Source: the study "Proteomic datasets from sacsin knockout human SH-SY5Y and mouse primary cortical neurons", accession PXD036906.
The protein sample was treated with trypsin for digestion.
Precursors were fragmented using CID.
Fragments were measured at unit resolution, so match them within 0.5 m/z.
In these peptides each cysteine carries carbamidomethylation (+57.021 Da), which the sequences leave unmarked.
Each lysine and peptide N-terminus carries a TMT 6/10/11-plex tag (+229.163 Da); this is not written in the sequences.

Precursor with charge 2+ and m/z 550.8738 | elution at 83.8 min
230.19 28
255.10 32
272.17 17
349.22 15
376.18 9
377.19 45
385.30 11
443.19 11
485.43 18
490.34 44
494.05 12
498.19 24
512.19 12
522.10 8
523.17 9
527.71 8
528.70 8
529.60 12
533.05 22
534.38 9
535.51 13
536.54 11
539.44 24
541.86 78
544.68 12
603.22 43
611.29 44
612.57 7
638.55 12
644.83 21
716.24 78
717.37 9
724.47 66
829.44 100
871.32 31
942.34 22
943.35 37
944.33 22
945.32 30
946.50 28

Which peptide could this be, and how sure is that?
FIIIIPR
Chance of being right: 98%

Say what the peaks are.
y2 at 272.17, y3 at 385.30, y4 at 498.19, y5 at 611.29, y6 at 724.47, b1 at 377.19, b2 at 490.34, b3 at 603.22, b4 at 716.24, b5 at 829.44, a1 at 349.22, parent-H2O^2+ at 541.86, b4 13C at 717.37